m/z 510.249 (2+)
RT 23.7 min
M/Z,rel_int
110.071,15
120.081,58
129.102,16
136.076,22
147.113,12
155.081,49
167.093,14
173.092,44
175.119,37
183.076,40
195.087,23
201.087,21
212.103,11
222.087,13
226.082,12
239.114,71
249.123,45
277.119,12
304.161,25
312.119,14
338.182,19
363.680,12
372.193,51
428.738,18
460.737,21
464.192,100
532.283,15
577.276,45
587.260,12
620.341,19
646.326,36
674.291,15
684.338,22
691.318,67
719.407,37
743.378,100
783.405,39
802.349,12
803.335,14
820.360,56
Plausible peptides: {"FEPNQTQR": "99%"}
Mods: none; Elemental formula: C43H66N14O15; Calculated mass: 1018.4832 Da; Explained intensity: 29%; Bond coverage: 4 of 7; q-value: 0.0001; Protein match: Vesicle-fusing ATPase (EHI_004640, C4LYS4); Measured neutral mass: 1018.483 Da; Order taken from the database: F1-E2, Q5-Q7
Explained peaks: F immonium = 120.081; y1 = 175.119; a2 = 249.123; b2 = 277.119; y6-NH3++ = 363.680; y6++ = 372.193; y4 = 532.283; y5 = 646.326; y6 = 743.378

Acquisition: Origin (species): Entamoeba histolytica HM-1:IMSS. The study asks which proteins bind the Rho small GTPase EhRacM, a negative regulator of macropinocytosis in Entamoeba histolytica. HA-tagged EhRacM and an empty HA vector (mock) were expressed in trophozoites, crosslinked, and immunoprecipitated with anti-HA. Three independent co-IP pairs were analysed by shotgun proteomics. Experimental condition: strain: HM-1:IMSS; material: trophozoites; genotype: HA-EhRacM overexpression; treatment: DSP crosslinking; medium: BIS medium; extract: anti-HA co-immunoprecipitation eluate. Proteins were proteolysed with trypsin. MS used: Orbitrap Fusion Lumos.